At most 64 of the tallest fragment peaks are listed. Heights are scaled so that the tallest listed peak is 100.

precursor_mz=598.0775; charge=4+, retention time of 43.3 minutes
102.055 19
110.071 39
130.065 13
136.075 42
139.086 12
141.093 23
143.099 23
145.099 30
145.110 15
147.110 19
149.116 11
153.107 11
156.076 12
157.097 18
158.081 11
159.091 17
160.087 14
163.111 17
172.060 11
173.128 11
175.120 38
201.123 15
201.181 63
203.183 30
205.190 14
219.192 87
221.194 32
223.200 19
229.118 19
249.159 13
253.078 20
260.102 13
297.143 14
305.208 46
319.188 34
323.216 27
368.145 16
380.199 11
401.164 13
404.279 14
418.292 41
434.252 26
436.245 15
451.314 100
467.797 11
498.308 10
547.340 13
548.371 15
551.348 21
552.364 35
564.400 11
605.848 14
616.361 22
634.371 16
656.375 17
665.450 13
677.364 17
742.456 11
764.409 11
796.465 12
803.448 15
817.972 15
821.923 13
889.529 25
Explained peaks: 451.314: y1; 467.797: y5(2+); 605.848: y7(2+); 656.375: y8(2+); 764.409: y10(2+); 821.923: y11(2+); 434.252: b1; 547.340: b2; 634.371: b3; 616.361: b3-H2O; 102.055: imm(E)
First choice: (itraq8)-ELSIDSETFEVRPMK(itraq8) (0.99)
Monoisotopic mass: 2388.2820 Da | Mass error: -0.5 ppm | Explained intensity: 19% | Bond coverage: 9 of 14 | Protein: Putative acylglycerol kinase, mitochondrial (C7M84_014490, A0A3R7LXU3) | Organism: Penaeus vannamei

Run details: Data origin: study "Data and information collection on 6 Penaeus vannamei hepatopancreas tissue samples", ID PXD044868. Sample from Penaeus vannamei. Experimental condition: material: hepatopancreas; treatment: white spot syndrome virus infection; time: 12 h post infection. For digestion, trypsin was used. The data come from Q Exactive HF.